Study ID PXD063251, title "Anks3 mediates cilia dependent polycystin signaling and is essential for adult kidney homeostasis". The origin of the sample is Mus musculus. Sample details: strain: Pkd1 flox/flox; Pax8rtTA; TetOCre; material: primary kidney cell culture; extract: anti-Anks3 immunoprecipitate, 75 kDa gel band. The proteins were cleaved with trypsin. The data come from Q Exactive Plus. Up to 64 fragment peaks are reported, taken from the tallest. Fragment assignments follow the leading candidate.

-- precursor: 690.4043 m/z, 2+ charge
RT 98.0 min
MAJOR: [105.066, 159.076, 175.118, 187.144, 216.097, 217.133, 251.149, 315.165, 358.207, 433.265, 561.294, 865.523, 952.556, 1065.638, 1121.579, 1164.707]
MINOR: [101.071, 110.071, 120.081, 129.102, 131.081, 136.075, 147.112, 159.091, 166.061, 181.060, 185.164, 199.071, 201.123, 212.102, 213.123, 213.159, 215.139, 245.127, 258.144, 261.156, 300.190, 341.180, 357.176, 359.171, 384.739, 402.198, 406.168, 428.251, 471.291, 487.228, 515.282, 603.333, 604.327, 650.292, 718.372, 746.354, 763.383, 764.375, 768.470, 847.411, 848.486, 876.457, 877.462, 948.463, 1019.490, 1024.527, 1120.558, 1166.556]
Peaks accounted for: 175.12 = y1 +R, 768.47 = y7, 384.74 = y7++, 865.52 = y8 +P, 433.27 = y8++, 952.56 = y9 +S, 1065.64 = y10 +I, 1164.71 = y11 +V, 216.10 = b2 +SQ, 315.17 = b3 +V, 428.25 = b4 +I, 515.28 = b5 +S, 199.07 = b2-NH3, 185.16 = int(VI-CO), 201.12 = int(IS), 213.16 = int(VI), 300.19 = int(VIS), 101.07 = imm Q
Sequence: SQVISPPLAQAIR (high, 99%)
Elemental formula: C61H106N18O18; Monoisotopic mass: 1378.7932 Da; Mass error: +0.6 ppm; Share of listed intensity explained: 56%; Backbone bonds with an ion: 6 of 12; Protein match: Lamina-associated polypeptide 2, isoforms alpha/zeta (Tmpo, Q61033); Location: 364-376; Measured neutral mass: 1378.794 Da; Residues the ladder does not order: S1-Q2, P7-I12
Likely also present: SAVPFNQYLPNK (2+, m/z 689.36): 147.11 = y1, 159.08 = b2, 258.14 = b3, 261.16 = y2, 358.21 = y3, 471.29 = y4, 876.46 = y7